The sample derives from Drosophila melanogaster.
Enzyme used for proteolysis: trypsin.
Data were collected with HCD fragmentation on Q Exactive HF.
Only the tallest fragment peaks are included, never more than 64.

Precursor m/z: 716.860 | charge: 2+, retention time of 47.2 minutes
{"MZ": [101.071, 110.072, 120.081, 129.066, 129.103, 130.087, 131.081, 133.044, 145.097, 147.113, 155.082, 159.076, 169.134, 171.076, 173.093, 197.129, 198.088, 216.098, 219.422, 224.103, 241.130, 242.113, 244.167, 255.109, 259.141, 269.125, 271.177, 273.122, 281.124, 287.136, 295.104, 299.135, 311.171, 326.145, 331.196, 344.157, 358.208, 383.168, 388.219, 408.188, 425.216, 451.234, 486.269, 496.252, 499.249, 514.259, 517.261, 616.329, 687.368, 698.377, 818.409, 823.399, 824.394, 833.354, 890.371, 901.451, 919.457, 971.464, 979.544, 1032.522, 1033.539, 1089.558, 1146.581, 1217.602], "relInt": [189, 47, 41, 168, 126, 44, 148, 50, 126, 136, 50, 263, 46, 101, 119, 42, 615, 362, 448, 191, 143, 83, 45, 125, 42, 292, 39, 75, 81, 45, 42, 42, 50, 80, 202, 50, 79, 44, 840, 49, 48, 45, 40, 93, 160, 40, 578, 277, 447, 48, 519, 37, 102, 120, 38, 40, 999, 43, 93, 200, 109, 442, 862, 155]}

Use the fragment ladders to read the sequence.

With a charge of 2+, the precursor at m/z 716.860 amounts to 1431.705 Da as a neutral molecule.

y fragments, read from the C-terminus, starting with one water and one proton (19.018):
y1 147.113: +128.095 = K
y3 331.196: +184.083 = a gap that fits P + S (order open)
y4 388.219: +57.023 = G
y5 517.261: +129.042 = E
y6 616.329: +99.068 = V
y7 687.368: +71.039 = A
y8 818.409: +131.041 = M
y9 919.457: +101.048 = T
y11 1089.558: +170.101 = a gap that fits A + V, or G + L/I (order open)
y12 1146.581: +57.023 = G
y13 1217.602: +71.021 = A
From the end of the y ladder to the whole peptide (MH+): 215.11 = a gap that fits K + S (order open)

b series | from N-terminus | start H+ (1.007):
b? 129.066: +128.059 = a gap that fits Q, or A + G (order open)
b? 216.098: +87.032 = S
b? 287.136: +71.038 = A
b? 344.157: +57.021 = G
b? 514.259: +170.102 = a gap that fits A + V, or G + L/I (order open)

What the steps support is <128.059>SAG<170.102>TMAVEG<184.083>K; they leave the rest open.

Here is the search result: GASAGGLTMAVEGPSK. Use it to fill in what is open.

- GA: calculated 128.059, observed 128.059
- GL: calculated 170.106, observed 170.102
- PS: calculated 184.085, observed 184.083
Whole peptide: calculated 1431.703 Da, measured 1431.705.

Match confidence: almost certain
Fragment matches:
y1	147.11
y3	331.20
y4	388.22
y5	517.26
y6	616.33
y7	687.37
y8	818.41
y9	919.46
y11	1089.56
y12	1146.58
y13	1217.60
b2	129.07
b3	216.10
b4	287.14
b5	344.16
b7	514.26
y1-H2O	129.10
y1-NH3	130.09
y5-H2O	499.25
y9-H2O	901.45
b3-H2O	198.09
b4-H2O	269.13
b5-H2O	326.15
b6-H2O	383.17
b7-H2O	496.25
a2	101.07
a4	259.14
a7	486.27
internal AS-CO	131.08
internal GP	155.08
internal AS	159.08
internal GPS-H2O	224.10
internal GPS	242.11